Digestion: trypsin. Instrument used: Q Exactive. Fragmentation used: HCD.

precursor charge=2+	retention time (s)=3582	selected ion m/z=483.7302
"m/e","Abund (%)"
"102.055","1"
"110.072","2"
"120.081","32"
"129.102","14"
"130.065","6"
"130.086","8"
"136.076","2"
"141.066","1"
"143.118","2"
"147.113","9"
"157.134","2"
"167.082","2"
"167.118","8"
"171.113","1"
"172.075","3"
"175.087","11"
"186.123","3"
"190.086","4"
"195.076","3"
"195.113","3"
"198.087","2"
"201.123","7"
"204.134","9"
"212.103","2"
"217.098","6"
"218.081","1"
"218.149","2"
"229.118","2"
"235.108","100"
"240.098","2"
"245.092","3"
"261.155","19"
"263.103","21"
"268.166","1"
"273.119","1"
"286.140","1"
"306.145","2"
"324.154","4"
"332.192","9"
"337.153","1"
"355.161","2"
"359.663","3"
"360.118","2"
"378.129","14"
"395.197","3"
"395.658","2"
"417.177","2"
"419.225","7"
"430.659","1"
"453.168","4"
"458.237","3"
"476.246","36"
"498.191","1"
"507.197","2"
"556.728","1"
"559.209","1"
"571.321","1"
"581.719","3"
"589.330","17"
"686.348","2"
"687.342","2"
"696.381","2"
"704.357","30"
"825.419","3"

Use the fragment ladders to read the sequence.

The precursor sits at m/z 483.7302 with charge 2+, so the neutral mass is 965.446 Da.

y series, read from the C-terminus, starting from water plus a proton (19.018):
y1 147.113: +128.095 = K
y2 204.134: +57.021 = G
y3 261.155: +57.021 = G
y4 332.192: +71.037 = A
y5 419.225: +87.033 = S
y6 476.246: +57.021 = G
y7 589.330: +113.084 = L/I
y8 704.357: +115.027 = D
From the last y ion to the intact peptide (MH+): 262.10 = a gap consistent with D + F, or M + M

Starting from a proton (1.007), the b series reads from the N-terminus:
b2 263.103: +262.096 = a gap consistent with D + F, or M + M
b3 378.129: +115.026 = D

That gives <262.096>DLGSAGGK; these steps do not settle the rest. Leu and Ile weigh the same, so both are written L.

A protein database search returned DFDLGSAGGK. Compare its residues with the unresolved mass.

Gap 262.096 -> DF (262.095)
Total: 965.445 Da calculated, 965.446 Da from the precursor.

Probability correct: 99%
Ions assigned: immonium F (120.081) | y1-H2O (129.102) | y1-NH3 (130.086) | internal LG-CO (143.118) | y1 (147.113) | internal LG (171.113) | y2-H2O (186.123) | internal DL-CO (201.123) | y2 (204.134) | internal DL (229.118) | a2 (235.108) | b2-H2O (245.092) | y3 (261.155) | b2 (263.103) | internal GSAG (273.119) | internal DLG (286.140) | y4 (332.192) | b3-H2O (360.118) | b3 (378.129) | y5 (419.225) | y6-H2O (458.237) | y6 (476.246) | y7-H2O (571.321) | y7 (589.330) | y8-H2O (686.348) | y8 (704.357)